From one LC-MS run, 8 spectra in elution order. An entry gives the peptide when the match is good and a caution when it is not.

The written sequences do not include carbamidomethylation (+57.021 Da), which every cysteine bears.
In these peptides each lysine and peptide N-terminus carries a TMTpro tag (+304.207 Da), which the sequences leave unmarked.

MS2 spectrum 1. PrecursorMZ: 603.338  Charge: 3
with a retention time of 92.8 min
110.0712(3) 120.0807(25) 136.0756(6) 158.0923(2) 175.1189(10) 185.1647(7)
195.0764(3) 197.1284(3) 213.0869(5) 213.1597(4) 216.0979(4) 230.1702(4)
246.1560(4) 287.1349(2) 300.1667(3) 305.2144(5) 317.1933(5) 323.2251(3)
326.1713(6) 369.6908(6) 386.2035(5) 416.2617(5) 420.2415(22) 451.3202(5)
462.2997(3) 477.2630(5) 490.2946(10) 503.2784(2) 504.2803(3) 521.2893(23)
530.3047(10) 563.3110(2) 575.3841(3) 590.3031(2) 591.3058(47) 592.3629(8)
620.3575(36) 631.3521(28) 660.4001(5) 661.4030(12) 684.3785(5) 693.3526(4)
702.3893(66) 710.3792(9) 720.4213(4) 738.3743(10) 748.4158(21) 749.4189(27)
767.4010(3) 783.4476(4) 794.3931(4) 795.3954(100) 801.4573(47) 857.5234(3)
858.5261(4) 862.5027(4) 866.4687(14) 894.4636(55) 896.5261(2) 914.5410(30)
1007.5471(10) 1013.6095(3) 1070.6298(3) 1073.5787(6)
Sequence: N(+0.98)GNFGVLVATNVAAR, 99%
Modifications: deamidation on N1 | Formula: C73[13C]7H131N21[15N]2O24
Fragment assignments:
110.0712(3)[?] 120.0807(25)[imm. F] 136.0756(6)[?] 158.0923(2)[y1-NH3] 175.1189(10)[y1] 185.1647(7)[int VL-CO]
195.0764(3)[?] 197.1284(3)[?] 213.0869(5)[?] 213.1597(4)[int VL] 216.0979(4)[int TN] 230.1702(4)[?]
246.1560(4)[y2] 287.1349(2)[int ATN] 300.1667(3)[y3-NH3] 305.2144(5)[whole tag] 317.1933(5)[y3] 323.2251(3)[?]
326.1713(6)[?] 369.6908(6)[?] 386.2035(5)[int VATN] 416.2617(5)[y4] 420.2415(22)[b1] 451.3202(5)[?]
462.2997(3)[?] 477.2630(5)[b2] 490.2946(10)[?] 503.2784(2)[?] 504.2803(3)[?] 521.2893(23)[?]
530.3047(10)[y5] 563.3110(2)[a3] 575.3841(3)[?] 590.3031(2)[?] 591.3058(47)[b3] 592.3629(8)[?]
620.3575(36)[?] 631.3521(28)[y6] 660.4001(5)[?] 661.4030(12)[?] 684.3785(5)[y7-H2O] 693.3526(4)[?]
702.3893(66)[y7] 710.3792(9)[a4] 720.4213(4)[?] 738.3743(10)[b4] 748.4158(21)[?] 749.4189(27)[?]
767.4010(3)[a5] 783.4476(4)[y8-H2O] 794.3931(4)[?] 795.3954(100)[b5] 801.4573(47)[y8] 857.5234(3)[?]
858.5261(4)[?] 862.5027(4)[?] 866.4687(14)[a6] 894.4636(55)[b6] 896.5261(2)[y9-H2O] 914.5410(30)[y9]
1007.5471(10)[b7] 1013.6095(3)[y10] 1070.6298(3)[y11] 1073.5787(6)[?]

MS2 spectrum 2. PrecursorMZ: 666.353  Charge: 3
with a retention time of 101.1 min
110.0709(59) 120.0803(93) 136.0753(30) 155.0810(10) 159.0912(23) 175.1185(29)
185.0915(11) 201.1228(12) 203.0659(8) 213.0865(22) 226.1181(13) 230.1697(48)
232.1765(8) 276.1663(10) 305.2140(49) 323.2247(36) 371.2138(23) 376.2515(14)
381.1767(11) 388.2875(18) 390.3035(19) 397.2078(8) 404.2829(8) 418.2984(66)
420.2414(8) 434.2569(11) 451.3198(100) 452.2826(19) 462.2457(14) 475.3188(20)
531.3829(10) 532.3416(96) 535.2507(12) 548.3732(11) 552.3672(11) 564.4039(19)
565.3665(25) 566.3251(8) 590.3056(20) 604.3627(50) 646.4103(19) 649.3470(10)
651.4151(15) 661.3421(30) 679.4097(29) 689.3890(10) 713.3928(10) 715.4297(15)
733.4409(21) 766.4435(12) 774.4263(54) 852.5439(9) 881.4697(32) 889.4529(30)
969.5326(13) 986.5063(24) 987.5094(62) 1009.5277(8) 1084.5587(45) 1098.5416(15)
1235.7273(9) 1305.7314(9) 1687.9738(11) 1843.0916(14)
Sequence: LNFSDQPDLAQWTR with an M+2 precursor, 90%
Modifications: only the fixed ones | Formula: C83[13C]7H136N22[15N]2O27
Fragment assignments:
110.0709(59)[?] 120.0803(93)[imm. F] 136.0753(30)[?] 155.0810(10)[?] 159.0912(23)[imm. W] 175.1185(29)[y1]
185.0915(11)[?] 201.1228(12)[?] 203.0659(8)[?] 213.0865(22)[?] 226.1181(13)[?] 230.1697(48)[?]
232.1765(8)[?] 276.1663(10)[y2] 305.2140(49)[whole tag] 323.2247(36)[?] 371.2138(23)[?] 376.2515(14)[?]
381.1767(11)[?] 388.2875(18)[?] 390.3035(19)[a1] 397.2078(8)[int PDLA] 404.2829(8)[?] 418.2984(66)[b1]
420.2414(8)[?] 434.2569(11)[?] 451.3198(100)[?] 452.2826(19)[?] 462.2457(14)[y3] 475.3188(20)[?]
531.3829(10)[?] 532.3416(96)[b2] 535.2507(12)[?] 548.3732(11)[?] 552.3672(11)[?] 564.4039(19)[?]
565.3665(25)[?] 566.3251(8)[?] 590.3056(20)[y4] 604.3627(50)[?] 646.4103(19)[?] 649.3470(10)[?]
651.4151(15)[a3] 661.3421(30)[y5] 679.4097(29)[b3] 689.3890(10)[?] 713.3928(10)[?] 715.4297(15)[?]
733.4409(21)[?] 766.4435(12)[b4] 774.4263(54)[y6] 852.5439(9)[?] 881.4697(32)[b5] 889.4529(30)[y7]
969.5326(13)[?] 986.5063(24)[y8] 987.5094(62)[y8 M+1] 1009.5277(8)[b6] 1084.5587(45)[?] 1098.5416(15)[?]
1235.7273(9)[?] 1305.7314(9)[?] 1687.9738(11)[?] 1843.0916(14)[?]

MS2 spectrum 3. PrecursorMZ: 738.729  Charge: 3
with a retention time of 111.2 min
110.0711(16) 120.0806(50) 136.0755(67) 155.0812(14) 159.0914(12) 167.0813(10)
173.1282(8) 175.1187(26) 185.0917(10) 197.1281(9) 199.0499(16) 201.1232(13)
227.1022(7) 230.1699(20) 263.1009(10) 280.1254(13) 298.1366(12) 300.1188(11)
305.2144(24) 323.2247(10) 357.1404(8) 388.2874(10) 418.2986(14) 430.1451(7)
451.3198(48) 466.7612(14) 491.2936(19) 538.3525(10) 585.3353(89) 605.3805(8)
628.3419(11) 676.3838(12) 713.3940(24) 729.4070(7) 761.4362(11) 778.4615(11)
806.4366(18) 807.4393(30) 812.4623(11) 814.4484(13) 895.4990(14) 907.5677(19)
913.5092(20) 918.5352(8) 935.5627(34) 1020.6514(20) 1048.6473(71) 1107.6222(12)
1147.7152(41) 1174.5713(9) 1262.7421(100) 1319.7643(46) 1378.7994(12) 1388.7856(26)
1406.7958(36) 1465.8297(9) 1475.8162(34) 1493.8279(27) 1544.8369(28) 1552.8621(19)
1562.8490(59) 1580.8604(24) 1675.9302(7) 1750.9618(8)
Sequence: RDIVFLVDGSSSLGPSNF, 99%
Modifications: only the fixed ones | Formula: C93[13C]7H157N23[15N]2O31
Fragment assignments:
110.0711(16)[?] 120.0806(50)[imm. F] 136.0755(67)[?] 155.0812(14)[int GP] 159.0914(12)[?] 167.0813(10)[int PS-H2O]
173.1282(8)[int SL-CO] 175.1187(26)[?] 185.0917(10)[int PS] 197.1281(9)[?] 199.0499(16)[?] 201.1232(13)[int SL]
227.1022(7)[?] 230.1699(20)[?] 263.1009(10)[y2-NH3] 280.1254(13)[y2] 298.1366(12)[?] 300.1188(11)[?]
305.2144(24)[whole tag] 323.2247(10)[?] 357.1404(8)[?] 388.2874(10)[?] 418.2986(14)[?] 430.1451(7)[?]
451.3198(48)[?] 466.7612(14)[?] 491.2936(19)[?] 538.3525(10)[?] 585.3353(89)[?] 605.3805(8)[?]
628.3419(11)[?] 676.3838(12)[?] 713.3940(24)[?] 729.4070(7)[?] 761.4362(11)[?] 778.4615(11)[?]
806.4366(18)[?] 807.4393(30)[?] 812.4623(11)[?] 814.4484(13)[?] 895.4990(14)[?] 907.5677(19)[a5]
913.5092(20)[?] 918.5352(8)[b5-NH3] 935.5627(34)[b5] 1020.6514(20)[a6] 1048.6473(71)[b6] 1107.6222(12)[?]
1147.7152(41)[b7] 1174.5713(9)[?] 1262.7421(100)[b8] 1319.7643(46)[b9] 1378.7994(12)[a10] 1388.7856(26)[b10-H2O]
1406.7958(36)[b10] 1465.8297(9)[a11] 1475.8162(34)[b11-H2O] 1493.8279(27)[b11] 1544.8369(28)[?] 1552.8621(19)[a12]
1562.8490(59)[b12-H2O] 1580.8604(24)[b12] 1675.9302(7)[b13-H2O] 1750.9618(8)[b14]

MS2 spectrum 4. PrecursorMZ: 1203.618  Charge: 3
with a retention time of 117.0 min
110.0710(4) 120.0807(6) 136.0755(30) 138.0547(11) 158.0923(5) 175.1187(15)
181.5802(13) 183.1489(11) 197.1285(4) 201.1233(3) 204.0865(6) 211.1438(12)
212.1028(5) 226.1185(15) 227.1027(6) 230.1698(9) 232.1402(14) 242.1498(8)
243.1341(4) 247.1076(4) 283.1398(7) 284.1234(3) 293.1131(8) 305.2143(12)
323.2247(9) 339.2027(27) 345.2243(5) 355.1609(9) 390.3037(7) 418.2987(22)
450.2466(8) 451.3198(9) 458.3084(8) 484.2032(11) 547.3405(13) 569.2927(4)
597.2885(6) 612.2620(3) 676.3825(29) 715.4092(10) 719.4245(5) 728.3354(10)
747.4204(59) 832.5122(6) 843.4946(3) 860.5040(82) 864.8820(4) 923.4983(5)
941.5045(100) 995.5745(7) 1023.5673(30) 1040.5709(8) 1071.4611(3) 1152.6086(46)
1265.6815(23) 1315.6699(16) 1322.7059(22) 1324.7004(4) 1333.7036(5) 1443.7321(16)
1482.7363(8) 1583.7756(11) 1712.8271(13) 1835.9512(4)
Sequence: LEEALYEYQPLQIETCGPQVPEQELLGR with an M+2 precursor, 99%
Modifications: only the fixed ones | Formula: C154[13C]7H253N37[15N]2O52S
Fragment assignments:
110.0710(4)[?] 120.0807(6)[?] 136.0755(30)[imm. Y] 138.0547(11)[?] 158.0923(5)[y1-NH3] 175.1187(15)[y1]
181.5802(13)[?] 183.1489(11)[int PL-CO] 197.1285(4)[int VP] 201.1233(3)[?] 204.0865(6)[?] 211.1438(12)[int PL]
212.1028(5)[?] 226.1185(15)[int QP] 227.1027(6)[int PE] 230.1698(9)[?] 232.1402(14)[y2] 242.1498(8)[int LQ]
243.1341(4)[int IE] 247.1076(4)[?] 283.1398(7)[int GPQ] 284.1234(3)[?] 293.1131(8)[int YE] 305.2143(12)[whole tag]
323.2247(9)[?] 339.2027(27)[int QPL] 345.2243(5)[y3] 355.1609(9)[int PEQ] 390.3037(7)[a1] 418.2987(22)[b1]
450.2466(8)[?] 451.3198(9)[?] 458.3084(8)[y4] 484.2032(11)[int PEQE] 547.3405(13)[b2] 569.2927(4)[?]
597.2885(6)[int PEQEL] 612.2620(3)[?] 676.3825(29)[b3] 715.4092(10)[y6] 719.4245(5)[a4] 728.3354(10)[?]
747.4204(59)[b4] 832.5122(6)[a5] 843.4946(3)[?] 860.5040(82)[b5] 864.8820(4)[?] 923.4983(5)[y8-H2O]
941.5045(100)[y8] 995.5745(7)[a6] 1023.5673(30)[b6] 1040.5709(8)[y9] 1071.4611(3)[?] 1152.6086(46)[b7]
1265.6815(23)[y11] 1315.6699(16)[b8] 1322.7059(22)[y12] 1324.7004(4)[?] 1333.7036(5)[?] 1443.7321(16)[b9]
1482.7363(8)[y13] 1583.7756(11)[y14] 1712.8271(13)[y15] 1835.9512(4)[?]

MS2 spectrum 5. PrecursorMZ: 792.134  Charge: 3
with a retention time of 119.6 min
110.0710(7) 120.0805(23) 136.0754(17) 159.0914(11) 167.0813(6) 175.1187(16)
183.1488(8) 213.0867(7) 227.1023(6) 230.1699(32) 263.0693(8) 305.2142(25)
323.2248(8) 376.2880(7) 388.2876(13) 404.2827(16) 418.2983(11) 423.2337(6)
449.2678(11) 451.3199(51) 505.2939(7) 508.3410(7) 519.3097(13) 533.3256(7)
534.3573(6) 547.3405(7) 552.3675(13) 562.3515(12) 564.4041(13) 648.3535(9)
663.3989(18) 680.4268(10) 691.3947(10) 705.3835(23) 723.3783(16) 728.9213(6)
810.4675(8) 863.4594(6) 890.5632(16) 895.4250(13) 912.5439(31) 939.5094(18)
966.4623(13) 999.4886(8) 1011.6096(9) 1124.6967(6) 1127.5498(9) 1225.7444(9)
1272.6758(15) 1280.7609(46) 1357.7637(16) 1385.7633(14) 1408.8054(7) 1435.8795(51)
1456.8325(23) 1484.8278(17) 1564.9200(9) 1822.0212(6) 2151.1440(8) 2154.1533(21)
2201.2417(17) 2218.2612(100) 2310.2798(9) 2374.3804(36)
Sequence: not identified

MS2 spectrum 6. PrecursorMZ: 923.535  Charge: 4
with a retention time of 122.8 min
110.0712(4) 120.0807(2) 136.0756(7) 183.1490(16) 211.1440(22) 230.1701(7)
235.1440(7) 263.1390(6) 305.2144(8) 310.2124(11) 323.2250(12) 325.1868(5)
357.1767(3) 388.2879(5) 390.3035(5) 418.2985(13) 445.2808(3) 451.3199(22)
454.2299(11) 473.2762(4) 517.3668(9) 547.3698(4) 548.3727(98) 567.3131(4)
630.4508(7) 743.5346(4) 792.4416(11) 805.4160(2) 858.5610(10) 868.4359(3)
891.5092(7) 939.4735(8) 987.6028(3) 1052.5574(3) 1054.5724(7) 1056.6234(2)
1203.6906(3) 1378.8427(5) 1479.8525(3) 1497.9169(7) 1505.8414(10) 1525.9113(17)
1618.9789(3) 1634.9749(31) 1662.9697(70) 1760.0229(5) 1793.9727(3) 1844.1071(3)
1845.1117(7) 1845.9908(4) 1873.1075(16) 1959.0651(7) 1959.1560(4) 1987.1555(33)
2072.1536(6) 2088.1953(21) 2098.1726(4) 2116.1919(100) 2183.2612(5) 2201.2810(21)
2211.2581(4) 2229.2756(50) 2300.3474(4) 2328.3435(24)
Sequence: FRIVLLDESFHPLNELVPLVYVEDPK with an M+1 precursor, 55%
Fragment assignments:
110.0712(4)[imm. H] 120.0807(2)[imm. F] 136.0756(7)[imm. Y] 183.1490(16)[?] 211.1440(22)[?] 230.1701(7)[?]
235.1440(7)[?] 263.1390(6)[?] 305.2144(8)[whole tag] 310.2124(11)[int LVP] 323.2250(12)[?] 325.1868(5)[int PLN]
357.1767(3)[int LNE] 388.2879(5)[?] 390.3035(5)[?] 418.2985(13)[?] 445.2808(3)[?] 451.3199(22)[y1]
454.2299(11)[int PLNE] 473.2762(4)[int PLVY] 517.3668(9)[?] 547.3698(4)[?] 548.3727(98)[y2] 567.3131(4)[int PLNEL]
630.4508(7)[?] 743.5346(4)[?] 792.4416(11)[y4] 805.4160(2)[?] 858.5610(10)[?] 868.4359(3)[?]
891.5092(7)[y5] 939.4735(8)[?] 987.6028(3)[?] 1052.5574(3)[?] 1054.5724(7)[y6] 1056.6234(2)[?]
1203.6906(3)[?] 1378.8427(5)[?] 1479.8525(3)[?] 1497.9169(7)[?] 1505.8414(10)[b23-NH3 2+] 1525.9113(17)[?]
1618.9789(3)[?] 1634.9749(31)[?] 1662.9697(70)[?] 1760.0229(5)[?] 1793.9727(3)[?] 1844.1071(3)[?]
1845.1117(7)[?] 1845.9908(4)[?] 1873.1075(16)[?] 1959.0651(7)[?] 1959.1560(4)[?] 1987.1555(33)[?]
2072.1536(6)[?] 2088.1953(21)[?] 2098.1726(4)[?] 2116.1919(100)[?] 2183.2612(5)[?] 2201.2810(21)[?]
2211.2581(4)[?] 2229.2756(50)[?] 2300.3474(4)[?] 2328.3435(24)[?]

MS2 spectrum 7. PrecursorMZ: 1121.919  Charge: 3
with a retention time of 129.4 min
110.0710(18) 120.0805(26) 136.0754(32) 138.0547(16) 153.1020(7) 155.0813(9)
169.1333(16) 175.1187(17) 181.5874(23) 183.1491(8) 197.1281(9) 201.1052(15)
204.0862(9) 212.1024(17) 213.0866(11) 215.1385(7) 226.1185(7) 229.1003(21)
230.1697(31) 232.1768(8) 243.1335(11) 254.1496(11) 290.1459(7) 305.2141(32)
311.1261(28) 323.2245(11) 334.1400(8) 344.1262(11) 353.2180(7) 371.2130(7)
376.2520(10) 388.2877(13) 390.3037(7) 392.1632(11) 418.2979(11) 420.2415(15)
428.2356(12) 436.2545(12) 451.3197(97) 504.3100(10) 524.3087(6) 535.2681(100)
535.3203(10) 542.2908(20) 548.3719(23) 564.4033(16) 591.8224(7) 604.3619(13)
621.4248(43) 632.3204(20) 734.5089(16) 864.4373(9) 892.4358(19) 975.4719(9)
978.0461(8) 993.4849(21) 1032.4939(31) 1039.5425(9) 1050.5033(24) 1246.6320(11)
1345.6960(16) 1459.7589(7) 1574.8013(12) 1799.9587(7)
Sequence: DDPPYTGPVVLDPMYSTYLEALGIK with an M+1 precursor, 90%
Modifications: only the fixed ones | Formula: C143[13C]14H242N28[15N]4O46S
Fragment assignments:
110.0710(18)[?] 120.0805(26)[?] 136.0754(32)[imm. Y] 138.0547(16)[?] 153.1020(7)[?] 155.0813(9)[int GP]
169.1333(16)[int PV-CO] 175.1187(17)[?] 181.5874(23)[?] 183.1491(8)[?] 197.1281(9)[int PV] 201.1052(15)[int PM-CO]
204.0862(9)[?] 212.1024(17)[?] 213.0866(11)[int DP] 215.1385(7)[int LE-CO] 226.1185(7)[?] 229.1003(21)[int PM]
230.1697(31)[?] 232.1768(8)[?] 243.1335(11)[int LE] 254.1496(11)[int GPV] 290.1459(7)[?] 305.2141(32)[whole tag]
311.1261(28)[?] 323.2245(11)[?] 334.1400(8)[?] 344.1262(11)[int DPM] 353.2180(7)[int GPVV] 371.2130(7)[?]
376.2520(10)[?] 388.2877(13)[?] 390.3037(7)[?] 392.1632(11)[int PMY] 418.2979(11)[?] 420.2415(15)[b1]
428.2356(12)[?] 436.2545(12)[?] 451.3197(97)[y1] 504.3100(10)[?] 524.3087(6)[int PVVLD] 535.2681(100)[b2]
535.3203(10)[?] 542.2908(20)[?] 548.3719(23)[?] 564.4033(16)[y2] 591.8224(7)[?] 604.3619(13)[?]
621.4248(43)[y3] 632.3204(20)[b3] 734.5089(16)[y4] 864.4373(9)[a5] 892.4358(19)[b5] 975.4719(9)[b6-H2O]
978.0461(8)[?] 993.4849(21)[b6] 1032.4939(31)[b7-H2O] 1039.5425(9)[?] 1050.5033(24)[b7] 1246.6320(11)[b9]
1345.6960(16)[b10] 1459.7589(7)[?] 1574.8013(12)[?] 1799.9587(7)[?]

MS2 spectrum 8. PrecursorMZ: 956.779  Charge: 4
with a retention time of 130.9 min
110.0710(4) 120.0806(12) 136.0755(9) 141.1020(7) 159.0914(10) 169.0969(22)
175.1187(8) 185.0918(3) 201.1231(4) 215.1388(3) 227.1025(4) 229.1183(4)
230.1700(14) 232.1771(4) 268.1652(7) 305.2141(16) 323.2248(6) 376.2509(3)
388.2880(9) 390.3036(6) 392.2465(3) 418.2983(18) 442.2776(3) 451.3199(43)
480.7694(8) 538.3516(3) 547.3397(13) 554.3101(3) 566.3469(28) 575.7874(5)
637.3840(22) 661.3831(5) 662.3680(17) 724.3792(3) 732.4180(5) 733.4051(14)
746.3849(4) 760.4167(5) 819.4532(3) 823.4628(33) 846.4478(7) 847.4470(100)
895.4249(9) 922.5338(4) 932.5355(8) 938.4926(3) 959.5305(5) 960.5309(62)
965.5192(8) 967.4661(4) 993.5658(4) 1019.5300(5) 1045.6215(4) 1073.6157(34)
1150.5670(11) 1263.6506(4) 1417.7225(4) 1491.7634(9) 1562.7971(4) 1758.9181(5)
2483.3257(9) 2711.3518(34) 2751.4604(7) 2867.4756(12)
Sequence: IEN(+0.98)ANLIPAVPDDKFQDLLDAVWADK, 80%; IENAN(+0.98)LIPAVPDDKFQDLLDAVWADK, 20%
The fragments leave the site open.
Fragment assignments (first sequence):
110.0710(4)[?] 120.0806(12)[imm. F] 136.0755(9)[?] 141.1020(7)[int PA-CO] 159.0914(10)[imm. W] 169.0969(22)[int PA]
175.1187(8)[?] 185.0918(3)[?] 201.1231(4)[int DL-CO] 215.1388(3)[?] 227.1025(4)[?] 229.1183(4)[int DL]
230.1700(14)[?] 232.1771(4)[?] 268.1652(7)[int PAV] 305.2141(16)[whole tag] 323.2248(6)[?] 376.2509(3)[?]
388.2880(9)[?] 390.3036(6)[a1] 392.2465(3)[?] 418.2983(18)[b1] 442.2776(3)[?] 451.3199(43)[y1]
480.7694(8)[?] 538.3516(3)[?] 547.3397(13)[b2] 554.3101(3)[?] 566.3469(28)[y2] 575.7874(5)[?]
637.3840(22)[y3] 661.3831(5)[?] 662.3680(17)[b3] 724.3792(3)[?] 732.4180(5)[?] 733.4051(14)[b4]
746.3849(4)[?] 760.4167(5)[int PDDK] 819.4532(3)[a5] 823.4628(33)[y4] 846.4478(7)[?] 847.4470(100)[b5]
895.4249(9)[?] 922.5338(4)[y5] 932.5355(8)[a6] 938.4926(3)[?] 959.5305(5)[?] 960.5309(62)[b6]
965.5192(8)[?] 967.4661(4)[?] 993.5658(4)[y6] 1019.5300(5)[?] 1045.6215(4)[a7] 1073.6157(34)[b7]
1150.5670(11)[?] 1263.6506(4)[?] 1417.7225(4)[?] 1491.7634(9)[?] 1562.7971(4)[?] 1758.9181(5)[?]
2483.3257(9)[?] 2711.3518(34)[?] 2751.4604(7)[y19] 2867.4756(12)[?]

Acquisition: Sample organism: Mus musculus. The sample: material: chondrocytes; extract: total protein (unenriched); fraction: 07. Enzyme: trypsin. Data acquired on Orbitrap Fusion Lumos.